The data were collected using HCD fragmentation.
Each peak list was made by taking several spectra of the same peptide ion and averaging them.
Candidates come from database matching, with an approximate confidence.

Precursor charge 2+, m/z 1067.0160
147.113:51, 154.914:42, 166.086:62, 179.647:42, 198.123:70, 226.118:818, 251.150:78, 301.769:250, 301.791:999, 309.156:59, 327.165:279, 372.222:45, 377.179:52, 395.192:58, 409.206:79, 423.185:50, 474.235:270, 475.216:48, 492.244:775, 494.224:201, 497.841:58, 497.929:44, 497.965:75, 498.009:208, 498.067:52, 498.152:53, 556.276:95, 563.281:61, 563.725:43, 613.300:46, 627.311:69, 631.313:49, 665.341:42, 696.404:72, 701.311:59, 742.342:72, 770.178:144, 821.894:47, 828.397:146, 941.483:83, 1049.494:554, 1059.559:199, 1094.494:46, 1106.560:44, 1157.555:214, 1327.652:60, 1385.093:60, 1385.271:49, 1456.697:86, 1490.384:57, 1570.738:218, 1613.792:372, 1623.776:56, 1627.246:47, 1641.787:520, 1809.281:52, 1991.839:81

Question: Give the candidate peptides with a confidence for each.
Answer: IHYREEITDGLENAPQTF, 99%

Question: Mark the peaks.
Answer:
166.086 → y1
251.150 → b2
309.156 → int. PQT-H2O
327.165 → int. PQT
377.179 → y3-H2O
395.192 → y3
474.235 → y4-H2O
475.216 → y4-NH3
492.244 → y4
563.281 → y5
828.397 → b6
941.483 → b7
1157.555 → b9
1327.652 → b11
1456.697 → b12
1570.738 → b13
1613.792 → a14
1623.776 → b14-H2O
1641.787 → b14

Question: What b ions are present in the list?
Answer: b2, b6, b7, b9, b11, b12, b13 and b14.

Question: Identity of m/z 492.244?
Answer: m/z 492.244, ion y4, the last 4 residues (PQTF), charge 1+.

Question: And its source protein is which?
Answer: NADPH-dependent curcumin reductase (curA, P76113), residues 308 to 325.